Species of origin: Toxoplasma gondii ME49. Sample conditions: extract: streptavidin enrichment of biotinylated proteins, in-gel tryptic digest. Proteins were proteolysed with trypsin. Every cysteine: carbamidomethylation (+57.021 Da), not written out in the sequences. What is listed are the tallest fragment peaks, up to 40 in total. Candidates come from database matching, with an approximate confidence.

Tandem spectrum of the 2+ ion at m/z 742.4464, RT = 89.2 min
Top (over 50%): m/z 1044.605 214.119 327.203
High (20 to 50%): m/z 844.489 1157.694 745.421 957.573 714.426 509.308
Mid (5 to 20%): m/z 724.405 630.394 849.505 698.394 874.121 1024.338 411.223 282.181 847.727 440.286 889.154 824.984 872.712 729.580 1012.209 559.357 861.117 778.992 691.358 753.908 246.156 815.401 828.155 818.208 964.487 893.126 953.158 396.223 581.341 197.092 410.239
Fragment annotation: y(2)+ 246.156 | y(5)+ 559.357 | y(6)+ 630.394 | y(7)+ 745.421 | y(8)+ 844.489 | y(9)+ 957.573 | y(10)+ 1044.605 | y(11)+ 1157.694 | b(2)+ 214.119 | b(3)+ 327.203 | b(4)+ 440.286 | b(2)-NH3+ 197.092 | b(5)-H2O+ 509.308
Candidate: VNLLSLVDATVIAR, probability 99%
Share of listed intensity explained: 61%; Bond coverage: 9 of 13; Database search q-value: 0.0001; Protein match: Regulator of chromosome condensation (RCC1) repeat-containing protein (TGME49_313860, A0A125YUX3); Organism: Toxoplasma gondii; Observed mass: 1482.878 Da